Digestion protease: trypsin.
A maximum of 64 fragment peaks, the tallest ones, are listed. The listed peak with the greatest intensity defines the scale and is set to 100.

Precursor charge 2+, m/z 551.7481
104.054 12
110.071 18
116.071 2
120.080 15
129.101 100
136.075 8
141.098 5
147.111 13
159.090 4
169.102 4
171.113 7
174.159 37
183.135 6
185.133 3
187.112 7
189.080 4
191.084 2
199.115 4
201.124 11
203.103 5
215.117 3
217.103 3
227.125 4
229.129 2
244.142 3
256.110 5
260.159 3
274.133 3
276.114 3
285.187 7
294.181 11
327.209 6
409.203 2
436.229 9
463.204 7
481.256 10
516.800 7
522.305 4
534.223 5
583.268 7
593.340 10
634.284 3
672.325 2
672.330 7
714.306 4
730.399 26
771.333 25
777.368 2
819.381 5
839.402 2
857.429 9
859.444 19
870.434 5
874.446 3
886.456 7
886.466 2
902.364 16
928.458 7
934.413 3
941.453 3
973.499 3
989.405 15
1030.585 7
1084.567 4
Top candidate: LSMGMSSDFK
Confidence in the match: 99%
Mods: none; Calculated mass: 1101.4835 Da; Backbone bonds with an ion: 8 of 9; Precursor neutral mass: 1101.482 Da
Matched peaks: 104.054 is imm. M | 120.080 is imm. F | 129.101 is y1-H2O | 147.111 is y1 | 201.124 is b2 | 294.181 is y2 | 409.203 is y3 | 583.268 is y5 | 714.306 is y6 | 771.333 is y7 | 902.364 is y8 | 989.405 is y9